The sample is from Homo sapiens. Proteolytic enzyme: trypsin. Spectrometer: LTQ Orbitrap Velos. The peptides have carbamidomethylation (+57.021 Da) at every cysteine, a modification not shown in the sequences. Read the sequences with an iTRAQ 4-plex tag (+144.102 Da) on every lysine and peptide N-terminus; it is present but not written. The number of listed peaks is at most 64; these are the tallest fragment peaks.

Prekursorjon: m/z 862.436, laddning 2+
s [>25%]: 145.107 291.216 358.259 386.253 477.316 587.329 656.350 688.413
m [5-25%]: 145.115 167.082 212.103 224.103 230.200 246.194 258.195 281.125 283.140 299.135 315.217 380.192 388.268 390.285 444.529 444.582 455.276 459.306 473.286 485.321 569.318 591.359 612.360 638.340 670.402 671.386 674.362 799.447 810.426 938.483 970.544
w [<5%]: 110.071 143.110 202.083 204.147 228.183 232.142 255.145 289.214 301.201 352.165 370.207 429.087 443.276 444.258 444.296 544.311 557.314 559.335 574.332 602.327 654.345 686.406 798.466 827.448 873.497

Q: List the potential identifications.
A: LGASNS(ph)PGQPNSVK
Est. probability: 99%

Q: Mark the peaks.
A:
291.216 → y1
390.285 → y2
477.316 → y3
591.359 → y4
688.413 → y5
873.497 → y7
970.544 → y8
258.195 → b1
315.217 → b2
386.253 → b3
473.286 → b4
587.329 → b5
459.306 → y3-H2O
574.332 → y4-NH3
670.402 → y5-H2O
671.386 → y5-NH3
798.466 → y6-H2O
799.447 → y6-NH3
455.276 → b4-H2O
569.318 → b5-H2O
656.350 → b6-H3PO4
810.426 → b8-H3PO4
938.483 → b9-H3PO4
230.200 → a1
358.259 → a3
559.335 → a5
202.083 → internal-SN
212.103 → internal-PN
281.125 → internal-PNS-H2O
283.140 → internal-PGQ
299.135 → internal-PNS
380.192 → internal-PGQP

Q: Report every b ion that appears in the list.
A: b1, b2, b3, b4 and b5.

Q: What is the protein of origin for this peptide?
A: RNA-binding protein 25 (RBM25, P49756), residues 672 to 685.

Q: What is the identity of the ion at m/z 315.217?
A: Ion: b2. m/z: 315.217. Corresponds to the first 2 residues (LG), charge 1+.